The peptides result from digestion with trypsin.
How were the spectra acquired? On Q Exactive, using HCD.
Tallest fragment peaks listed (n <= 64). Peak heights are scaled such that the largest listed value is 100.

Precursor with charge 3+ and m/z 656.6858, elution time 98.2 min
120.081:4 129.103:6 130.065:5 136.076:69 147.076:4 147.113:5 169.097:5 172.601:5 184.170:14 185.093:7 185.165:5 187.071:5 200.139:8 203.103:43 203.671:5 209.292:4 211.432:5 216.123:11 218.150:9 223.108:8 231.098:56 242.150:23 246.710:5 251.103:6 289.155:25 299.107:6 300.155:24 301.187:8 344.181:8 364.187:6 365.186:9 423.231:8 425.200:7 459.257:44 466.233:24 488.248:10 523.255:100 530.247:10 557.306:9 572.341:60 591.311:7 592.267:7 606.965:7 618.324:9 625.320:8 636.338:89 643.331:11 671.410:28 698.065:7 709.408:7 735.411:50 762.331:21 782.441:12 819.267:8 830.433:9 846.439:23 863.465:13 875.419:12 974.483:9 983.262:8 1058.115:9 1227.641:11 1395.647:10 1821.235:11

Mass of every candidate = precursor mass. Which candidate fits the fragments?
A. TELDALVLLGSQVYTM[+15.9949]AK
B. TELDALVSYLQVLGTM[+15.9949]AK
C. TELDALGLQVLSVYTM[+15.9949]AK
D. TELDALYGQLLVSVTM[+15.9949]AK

B, i.e. TELDALVSYLQVLGTM[+15.9949]AK.

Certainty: confident
Peak annotations: 129.103 -> y1-H2O; 136.076 -> imm. Y; 147.113 -> y1; 187.071 -> int(DA); 200.139 -> y2-H2O; 203.103 -> a2; 218.150 -> y2; 223.108 -> int(SY-CO); 231.098 -> b2; 242.150 -> int(LQ); 251.103 -> int(SY); 300.155 -> int(LDA); 301.187 -> y3-CH4SO; 344.181 -> b3; 364.187 -> int(SYL); 365.186 -> y3; 423.231 -> y8-H2O^2; 459.257 -> y5-CH4SO; 466.233 -> y4; 523.255 -> y5; 530.247 -> b5; 572.341 -> y6-CH4SO; 618.324 -> y6-H2O; 625.320 -> b6-H2O; 636.338 -> y6; 643.331 -> b6; 671.410 -> y7-CH4SO; 735.411 -> y7; 846.439 -> y8-NH3; 863.465 -> y8; 974.483 -> b9-H2O